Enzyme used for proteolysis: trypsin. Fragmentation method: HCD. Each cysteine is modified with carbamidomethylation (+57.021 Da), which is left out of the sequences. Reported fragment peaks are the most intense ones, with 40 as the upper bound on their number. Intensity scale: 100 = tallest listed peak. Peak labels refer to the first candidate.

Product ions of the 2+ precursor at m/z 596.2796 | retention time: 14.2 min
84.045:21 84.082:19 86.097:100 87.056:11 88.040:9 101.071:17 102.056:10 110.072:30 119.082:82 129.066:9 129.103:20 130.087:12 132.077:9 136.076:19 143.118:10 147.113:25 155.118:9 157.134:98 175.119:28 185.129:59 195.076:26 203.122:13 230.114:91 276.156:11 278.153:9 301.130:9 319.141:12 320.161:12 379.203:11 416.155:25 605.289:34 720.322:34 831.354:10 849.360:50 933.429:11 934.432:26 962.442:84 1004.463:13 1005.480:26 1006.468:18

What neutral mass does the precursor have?
The expression (m/z − 1.00728) × 2 evaluates to 1190.545 Da.

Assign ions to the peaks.
mz,ion
175.119,y1
605.289,y5
720.322,y6
849.360,y7
962.442,y8
230.114,b2
831.354,y7-H2O
84.045,imm E-H2O
86.097,imm L/I
88.040,imm D
101.071,imm Q
102.056,imm E

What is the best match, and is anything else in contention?
TQLEDTEAER, probability 99%

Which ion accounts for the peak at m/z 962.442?
m/z 962.442 is assigned as y8, that is, the last 8 residues (LEDTEAER), charge 1+.

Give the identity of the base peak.
What appears at m/z 86.097 is imm L/I, namely the immonium ion of leucine or isoleucine.

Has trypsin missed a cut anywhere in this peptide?
No, none.